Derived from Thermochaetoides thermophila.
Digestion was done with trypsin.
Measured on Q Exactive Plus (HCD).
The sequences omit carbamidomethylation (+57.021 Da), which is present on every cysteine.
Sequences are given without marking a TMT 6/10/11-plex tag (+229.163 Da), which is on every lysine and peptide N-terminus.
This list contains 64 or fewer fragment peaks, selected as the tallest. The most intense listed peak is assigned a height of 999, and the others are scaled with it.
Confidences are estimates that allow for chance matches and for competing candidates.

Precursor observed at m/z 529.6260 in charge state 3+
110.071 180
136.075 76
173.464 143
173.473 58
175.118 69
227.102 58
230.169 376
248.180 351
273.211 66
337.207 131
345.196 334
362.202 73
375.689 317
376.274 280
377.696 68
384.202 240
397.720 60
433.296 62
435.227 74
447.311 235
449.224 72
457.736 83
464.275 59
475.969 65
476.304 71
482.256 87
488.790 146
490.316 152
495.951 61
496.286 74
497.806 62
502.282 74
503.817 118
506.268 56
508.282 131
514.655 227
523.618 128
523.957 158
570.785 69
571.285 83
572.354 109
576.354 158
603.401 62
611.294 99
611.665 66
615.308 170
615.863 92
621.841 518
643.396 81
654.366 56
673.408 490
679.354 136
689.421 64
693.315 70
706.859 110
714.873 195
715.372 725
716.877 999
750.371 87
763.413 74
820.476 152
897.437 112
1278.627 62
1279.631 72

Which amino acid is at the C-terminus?
The residue is lysine (K).

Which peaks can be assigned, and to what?
  376.274 y1
  447.311 y2
  576.354 y3
  673.408 y4
  337.207 y4++
  820.476 y5
  488.790 y6++
  621.841 y8++
  345.196 b1
  482.256 b2
  611.294 b3
  384.202 b4++
  457.736 b5++
  506.268 b6++
  570.785 b7++
  750.371 b4-NH3
  375.689 b4-NH3++
  897.437 b5-NH3
  449.224 b5-NH3++
  523.618 prec-H2O+++
  523.957 prec-NH3+++
  227.102 PE internal
  110.071 H immonium
  230.169 intact tag
  571.285 b7++ isotope

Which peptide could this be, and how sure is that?
DHERFPEAK
Match confidence: 0.99

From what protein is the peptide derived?
Small COPII coat GTPase SAR1 (CTHT_0024190, G0S5B2, Chaetomium thermophilum), residues 99 to 107.

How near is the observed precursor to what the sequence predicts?
By calculation the m/z is 529.6279, which means an error of -3.6 ppm.